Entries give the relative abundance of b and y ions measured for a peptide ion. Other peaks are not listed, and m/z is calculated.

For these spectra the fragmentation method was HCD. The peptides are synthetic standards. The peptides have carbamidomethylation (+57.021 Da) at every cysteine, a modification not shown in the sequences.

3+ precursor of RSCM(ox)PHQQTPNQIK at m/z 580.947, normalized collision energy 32
147.113=45 y1, 260.197=23 y2, 276.107=2 b4(2+), 300.179=3 y5(2+), 388.255=7 y3, 393.163=31 b6(2+), 404.171=5 b3, 457.192=41 b7(2+)
478.762=2 y8(2+), 521.221=37 b8(2+), 551.206=24 b4, 571.745=83 b9(2+), 595.817=6 y10(2+), 599.351=44 y5, 677.293=70 b11(2+), 700.399=28 y6
741.322=100 b12(2+), 785.318=32 b6, 797.864=12 b13(2+), 828.457=25 y7, 913.377=7 b7, 956.516=20 y8, 1041.435=5 b8, 1093.575=2 y9
1142.483=13 b9

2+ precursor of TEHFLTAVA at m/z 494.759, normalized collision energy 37
189.123=46 y2, 260.160=4 y3, 368.156=100 b3, 400.701=5 b7(2+), 515.225=71 b4, 628.309=34 b5, 729.357=27 b6, 800.394=29 b7

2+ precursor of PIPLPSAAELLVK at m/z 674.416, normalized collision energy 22
147.113=1 y1, 211.144=44 b2, 246.181=1 y2, 308.197=2 b3, 421.281=8 b4, 464.279=10 y9(2+), 472.349=1 y4, 520.821=1 y10(2+)
569.348=100 y11(2+), 625.890=3 y12(2+), 672.429=1 y6, 830.498=1 y8, 927.551=21 y9, 1040.635=1 y10, 1137.688=41 y11

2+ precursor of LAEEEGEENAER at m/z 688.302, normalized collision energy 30
175.119=18 y1, 185.128=67 b2, 304.162=7 y2, 314.171=26 b3, 375.199=12 y3, 443.214=15 b4, 467.199=6 y8(2+), 489.242=19 y4
572.256=6 b5, 618.284=35 y5, 747.327=12 y6, 758.320=6 b7, 804.348=100 y7, 933.391=78 y8, 1062.433=45 y9, 1191.476=44 y10
1262.513=14 y11

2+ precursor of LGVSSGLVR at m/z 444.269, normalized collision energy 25
171.113=18 b2, 175.119=4 y1, 270.181=12 b3, 274.187=2 y2, 309.682=1 y6(2+), 357.213=4 b4, 359.216=7 y7(2+), 387.271=1 y3
387.727=1 y8(2+), 444.293=18 y4, 531.325=29 y5, 618.357=100 y6, 717.425=23 y7, 774.447=52 y8

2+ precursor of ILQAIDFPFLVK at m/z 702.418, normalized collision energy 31
147.113=17 y1, 227.175=43 b2, 246.181=12 y2, 355.234=45 b3, 359.265=12 y3, 426.271=33 b4, 489.787=2 y8(2+), 506.334=4 y4
539.355=3 b5, 589.334=4 y10(2+), 603.386=71 y5, 645.876=1 y11(2+), 654.382=3 b6, 750.455=64 y6, 865.482=93 y7, 978.566=69 y8
1049.603=100 y9, 1177.662=38 y10, 1290.746=4 y11

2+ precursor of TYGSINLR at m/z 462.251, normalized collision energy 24
175.119=2 y1, 265.118=17 b2, 288.203=1 y2, 322.140=3 b3, 330.195=1 y6(2+), 402.246=3 y3, 409.172=1 b4, 411.727=4 y7(2+)
515.330=4 y4, 602.362=7 y5, 659.383=100 y6, 822.447=5 y7

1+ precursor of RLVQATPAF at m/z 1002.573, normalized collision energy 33
334.176=100 y3, 369.261=41 b3, 497.319=37 b4, 568.357=60 b5, 669.404=92 b6, 837.494=50 b8

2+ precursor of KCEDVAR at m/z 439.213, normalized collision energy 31
175.119=47 y1, 289.133=100 b2, 418.175=60 b3, 460.251=8 y4, 749.325=33 y6

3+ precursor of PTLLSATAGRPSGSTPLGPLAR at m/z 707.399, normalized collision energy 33
175.119=6 y1, 199.108=31 b2, 246.156=1 y2, 312.192=33 b3, 362.229=2 y7(2+), 425.276=7 b4, 456.293=1 y4, 484.780=1 y10(2+)
512.308=3 b5, 513.314=4 y5, 528.296=1 y11(2+), 576.822=2 y12(2+), 583.345=1 b6, 626.398=1 y6, 654.873=1 y13(2+), 683.383=8 y14(2+)
684.393=3 b7, 718.902=10 y15(2+), 723.451=6 y7, 747.899=1 b16(2+), 769.426=25 y16(2+), 804.944=32 y17(2+), 824.499=1 y8, 848.460=100 y18(2+)
905.003=55 y19(2+), 961.545=44 y20(2+), 968.552=1 y10, 1012.068=25 y21(2+), 1055.584=1 y11, 1152.637=7 y12, 1397.738=1 b15

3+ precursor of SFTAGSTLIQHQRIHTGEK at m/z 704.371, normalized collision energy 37
147.113=98 y1, 235.108=100 b2, 333.177=47 y3, 336.155=42 b3, 434.225=95 y4, 553.297=25 y9(2+), 571.283=49 y5, 617.326=25 y10(2+)
824.450=34 y14(2+), 852.961=77 y15(2+), 888.479=54 y16(2+), 939.003=45 y17(2+), 968.527=27 y8, 1105.586=90 y9, 1233.645=82 y10, 1346.729=43 y11

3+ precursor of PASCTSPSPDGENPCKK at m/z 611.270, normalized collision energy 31
147.113=26 y1, 169.097=27 b2, 416.703=14 y7(2+), 522.743=100 y9(2+), 532.291=23 y4, 604.240=17 b6, 614.785=29 y11(2+), 646.334=14 y5
658.301=17 y12(2+), 788.324=16 b8, 788.840=15 y14(2+), 867.875=27 y16(2+), 947.425=24 y8, 1044.478=60 y9